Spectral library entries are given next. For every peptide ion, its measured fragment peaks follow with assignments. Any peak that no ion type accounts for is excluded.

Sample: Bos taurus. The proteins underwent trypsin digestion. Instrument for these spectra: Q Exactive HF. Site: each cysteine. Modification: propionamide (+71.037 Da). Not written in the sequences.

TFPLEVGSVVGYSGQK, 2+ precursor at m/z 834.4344
• 120.08  0.23 = immonium F
• 129.10  0.12 = y1-18
• 183.15  0.56 = PL-28 internal
• 211.14  0.59 = PL internal
• 221.13  0.52 = a2
• 249.12  0.23 = b2
• 332.19  0.14 = y3
• 340.19  0.81 = PLE internal
• 419.23  0.21 = y4
• 439.25  0.27 = PLEV internal
• 639.31  0.44 = y6
• 701.36  0.13 = y14-18^2
• 710.38  0.54 = y14^2
• 738.38  0.51 = y7
• 837.44  0.14 = y8
• 924.47  0.20 = y9
• 981.50  1.00 = y10
• 1080.58  0.52 = y11
• 1209.62  0.64 = y12
• 1419.76  0.25 = y14
Assignment confidence: confident, 99%

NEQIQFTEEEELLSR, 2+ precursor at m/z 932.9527
• 175.12  0.22 = y1
• 216.10  0.17 = a2
• 242.15  0.20 = QI internal
• 244.09  0.18 = b2
• 262.15  0.24 = y2
• 372.15  1.00 = b3
• 617.36  0.19 = y5
• 1004.48  0.32 = y8
• 1105.53  0.45 = y9
• 1252.60  0.56 = y10
• 1380.66  0.54 = y11
Assignment confidence: confident, 99%